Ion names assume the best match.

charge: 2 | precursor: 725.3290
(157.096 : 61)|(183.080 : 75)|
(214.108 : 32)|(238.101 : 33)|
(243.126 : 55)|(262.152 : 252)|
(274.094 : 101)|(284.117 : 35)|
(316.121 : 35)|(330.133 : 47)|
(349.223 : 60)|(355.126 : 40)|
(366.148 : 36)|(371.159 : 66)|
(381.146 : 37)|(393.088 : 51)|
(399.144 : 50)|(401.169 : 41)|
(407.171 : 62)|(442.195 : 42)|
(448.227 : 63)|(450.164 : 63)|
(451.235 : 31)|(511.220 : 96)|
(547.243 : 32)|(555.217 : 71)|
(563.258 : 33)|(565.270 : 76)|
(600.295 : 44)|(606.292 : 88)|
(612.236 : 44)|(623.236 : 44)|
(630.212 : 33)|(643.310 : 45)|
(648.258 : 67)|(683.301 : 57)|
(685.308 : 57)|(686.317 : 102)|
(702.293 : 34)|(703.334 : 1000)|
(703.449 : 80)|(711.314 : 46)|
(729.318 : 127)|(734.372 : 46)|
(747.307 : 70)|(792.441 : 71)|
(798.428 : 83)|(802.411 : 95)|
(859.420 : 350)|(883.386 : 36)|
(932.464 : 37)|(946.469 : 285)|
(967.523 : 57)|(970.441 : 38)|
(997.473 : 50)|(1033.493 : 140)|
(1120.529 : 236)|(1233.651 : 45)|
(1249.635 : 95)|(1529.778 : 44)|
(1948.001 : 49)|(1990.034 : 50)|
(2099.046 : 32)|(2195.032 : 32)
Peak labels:
mz,ion
262.152,y2
606.292,y6
703.334,y7
802.411,y8
859.420,y9
946.469,y10
1033.493,y11
1120.529,y12
330.133,b3
648.258,b7
747.307,b8
686.317,y7-NH3
183.080,b2-H2O
399.144,b4-H2O
729.318,b8-H2O
883.386,b10-H2O
442.195,int PGTAD
Assignment: EAESSSGVPGTADSR
ID confidence: 99%
Theoretical neutral mass: 1448.6379 Da
Mass error: +3.8 ppm
Protein match: Apolipoprotein B-100 (APOB, P04114)
Protein positions: 57-71
Taxon: Homo sapiens

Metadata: The sample under study is from Homo sapiens. Conditions of this sample: run type: fraction series; strain: IHW09043; material: HLA-homozygous B lymphoblastoid cells; medium: RPMI with 15% fetal bovine serum and sodium pyruvate; extract: HLA-DQ-bound peptides (SPVL3 antibody affinity eluate); fraction: RP-HPLC fraction 14. Note that the peptides were measured with no protease digestion. What were the spectra measured on? TripleTOF 5600.